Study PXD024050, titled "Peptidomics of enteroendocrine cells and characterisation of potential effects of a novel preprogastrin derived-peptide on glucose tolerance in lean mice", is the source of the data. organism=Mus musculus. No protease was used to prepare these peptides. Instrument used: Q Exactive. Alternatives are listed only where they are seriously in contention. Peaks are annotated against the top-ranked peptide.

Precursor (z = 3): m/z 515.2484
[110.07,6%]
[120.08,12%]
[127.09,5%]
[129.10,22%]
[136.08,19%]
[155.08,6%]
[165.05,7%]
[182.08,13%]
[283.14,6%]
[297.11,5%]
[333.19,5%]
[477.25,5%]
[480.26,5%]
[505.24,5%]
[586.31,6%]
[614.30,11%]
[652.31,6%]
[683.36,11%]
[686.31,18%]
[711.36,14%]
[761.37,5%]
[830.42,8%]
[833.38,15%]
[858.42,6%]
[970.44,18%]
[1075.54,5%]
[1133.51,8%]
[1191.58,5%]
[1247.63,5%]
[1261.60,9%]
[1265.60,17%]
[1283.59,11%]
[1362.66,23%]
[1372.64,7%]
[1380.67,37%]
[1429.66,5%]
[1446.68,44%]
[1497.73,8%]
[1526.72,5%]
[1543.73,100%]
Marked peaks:
Imm-H	110.07
Imm-F	120.08
a2	127.09
Imm-Y	136.08
b2	155.08
y1	182.08
b3	283.14
y2	297.11
internal-FGK	333.19
internal-GQKY	477.25
internal-FGKF	480.26
y6	686.31
b6	711.36
a7	830.42
y7	833.38
b7	858.42
y8	970.44
y9	1133.51
b11	1247.63
y10	1261.60
b12	1362.66
y11-NH3	1372.64
y12-NH3	1429.66
y12	1446.68
prec	1543.73
Matches: {"PGQKYHFGKFGDY": "99%"}
Mass error: -1.4 ppm
Intensity explained: 70%
Bonds covered: 9 of 12
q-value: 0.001
Source protein: Gastricsin (Pgc, Q9D7R7)
Location: 50-62
Species: Mus musculus
Order not fixed by the main ion series: G8-G11